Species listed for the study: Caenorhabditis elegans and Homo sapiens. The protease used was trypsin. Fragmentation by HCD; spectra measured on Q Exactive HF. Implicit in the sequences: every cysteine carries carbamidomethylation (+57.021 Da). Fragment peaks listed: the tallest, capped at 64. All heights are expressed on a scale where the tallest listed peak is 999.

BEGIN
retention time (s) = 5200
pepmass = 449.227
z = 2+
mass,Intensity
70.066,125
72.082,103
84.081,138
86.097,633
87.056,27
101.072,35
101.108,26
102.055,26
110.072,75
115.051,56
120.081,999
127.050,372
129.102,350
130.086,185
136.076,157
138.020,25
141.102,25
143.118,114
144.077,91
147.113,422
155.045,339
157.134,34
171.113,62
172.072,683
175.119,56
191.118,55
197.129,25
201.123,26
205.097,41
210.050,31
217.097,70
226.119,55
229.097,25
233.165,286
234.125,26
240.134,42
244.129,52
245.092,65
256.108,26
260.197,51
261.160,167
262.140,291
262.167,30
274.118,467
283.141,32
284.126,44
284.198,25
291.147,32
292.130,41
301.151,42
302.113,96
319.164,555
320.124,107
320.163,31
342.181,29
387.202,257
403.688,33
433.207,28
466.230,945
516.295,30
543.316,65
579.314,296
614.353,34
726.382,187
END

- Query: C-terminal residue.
  The residue is lysine (K).

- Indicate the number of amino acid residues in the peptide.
  Residues: 8.

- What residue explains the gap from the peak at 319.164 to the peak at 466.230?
  The separation is 147.066, consistent with phenylalanine (F) at residue mass 147.068.

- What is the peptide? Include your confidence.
  - GNFLFGDK, probability 0.99

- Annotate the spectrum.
  imm. F at 120.081, y(4) at 466.230, b(2) at 172.072, imm. L/I at 86.097, y(3) at 319.164, y(1) at 147.113, y(1)-H2O at 129.102, b(2)-NH3 at 155.045, y(5) at 579.314, y(2) at 262.140, internal FL-CO at 233.165, y(6) at 726.382, y(1)-NH3 at 130.086, internal FL at 261.160, imm. K-NH3 at 84.081, internal FGD at 320.124, b(3)-NH3 at 302.113, a(2) at 144.077, y(2)-H2O at 244.129, y(3)-H2O at 301.151, internal FG at 205.097, a(3) at 291.147, internal LFGD at 433.207, imm. N at 87.056, imm. K at 101.108